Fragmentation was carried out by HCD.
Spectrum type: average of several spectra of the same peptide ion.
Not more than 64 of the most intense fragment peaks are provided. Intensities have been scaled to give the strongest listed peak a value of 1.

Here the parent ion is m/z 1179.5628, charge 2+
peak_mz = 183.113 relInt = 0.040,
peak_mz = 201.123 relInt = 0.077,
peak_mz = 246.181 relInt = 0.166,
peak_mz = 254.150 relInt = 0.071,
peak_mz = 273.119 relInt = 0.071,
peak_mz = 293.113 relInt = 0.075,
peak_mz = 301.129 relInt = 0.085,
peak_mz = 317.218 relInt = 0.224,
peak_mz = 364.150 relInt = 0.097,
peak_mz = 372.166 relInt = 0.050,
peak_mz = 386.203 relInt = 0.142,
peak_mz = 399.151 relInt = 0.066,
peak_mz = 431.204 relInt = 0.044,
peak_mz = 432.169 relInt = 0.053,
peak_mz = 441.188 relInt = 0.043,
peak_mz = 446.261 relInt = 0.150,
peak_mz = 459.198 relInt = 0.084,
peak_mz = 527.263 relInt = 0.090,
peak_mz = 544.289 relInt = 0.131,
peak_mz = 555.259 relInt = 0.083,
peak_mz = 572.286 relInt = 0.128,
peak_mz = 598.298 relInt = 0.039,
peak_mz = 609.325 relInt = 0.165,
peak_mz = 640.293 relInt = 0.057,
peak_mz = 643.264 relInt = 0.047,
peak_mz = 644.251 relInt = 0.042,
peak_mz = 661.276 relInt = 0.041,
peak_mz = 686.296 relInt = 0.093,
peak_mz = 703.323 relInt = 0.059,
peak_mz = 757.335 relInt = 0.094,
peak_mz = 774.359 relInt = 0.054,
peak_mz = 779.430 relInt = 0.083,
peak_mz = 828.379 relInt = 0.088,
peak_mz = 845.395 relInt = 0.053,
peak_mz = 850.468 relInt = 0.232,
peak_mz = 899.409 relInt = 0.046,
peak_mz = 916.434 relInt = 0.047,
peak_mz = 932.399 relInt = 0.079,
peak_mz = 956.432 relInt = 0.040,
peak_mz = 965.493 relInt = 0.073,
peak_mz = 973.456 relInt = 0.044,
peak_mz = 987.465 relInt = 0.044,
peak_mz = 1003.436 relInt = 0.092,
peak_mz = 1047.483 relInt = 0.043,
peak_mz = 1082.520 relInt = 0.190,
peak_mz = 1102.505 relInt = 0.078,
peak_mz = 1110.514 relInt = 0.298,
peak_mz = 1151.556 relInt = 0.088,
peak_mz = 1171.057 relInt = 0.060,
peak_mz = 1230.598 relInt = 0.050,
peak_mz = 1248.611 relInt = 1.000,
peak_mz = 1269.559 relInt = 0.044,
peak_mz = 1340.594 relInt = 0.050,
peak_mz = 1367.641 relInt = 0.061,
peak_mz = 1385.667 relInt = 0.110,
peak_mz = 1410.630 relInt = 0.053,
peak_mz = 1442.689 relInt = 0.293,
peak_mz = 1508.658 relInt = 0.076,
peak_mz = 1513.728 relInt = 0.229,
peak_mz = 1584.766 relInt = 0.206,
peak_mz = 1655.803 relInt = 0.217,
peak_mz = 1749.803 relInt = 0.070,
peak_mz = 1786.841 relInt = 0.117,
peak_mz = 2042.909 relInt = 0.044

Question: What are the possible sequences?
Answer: LSANWMAAAGHPGEDAGLYEAVK
Assignment confidence: high, 99%

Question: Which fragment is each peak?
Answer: y2 246.181, y3 317.218, y4 446.261, y5 609.325, y7 779.430, y8 850.468, y9 965.493, y11 1151.556, y12 1248.611, y13 1385.667, y14 1442.689, y15 1513.728, y16 1584.766, y17 1655.803, y18 1786.841, b2 201.123, b4 386.203, b5 572.286, b6 703.323, b7 774.359, b8 845.395, b9 916.434, b10 973.456, b11 1110.514, b15 1508.658, b18 1749.803, y12-H2O 1230.598, b2-H2O 183.113, b3-H2O 254.150, b5-NH3 555.259, b6-NH3 686.296, b7-NH3 757.335, b9-NH3 899.409, b10-NH3 956.432, a5 544.289, a11 1082.520, parent-NH3 2+ 1171.057, int(SAN) 273.119, int(YE) 293.113, int(NW) 301.129, int(YEA) 364.150, int(ANW) 372.166, int(PGED) 399.151, int(NWM) 432.169, int(SANW) 459.198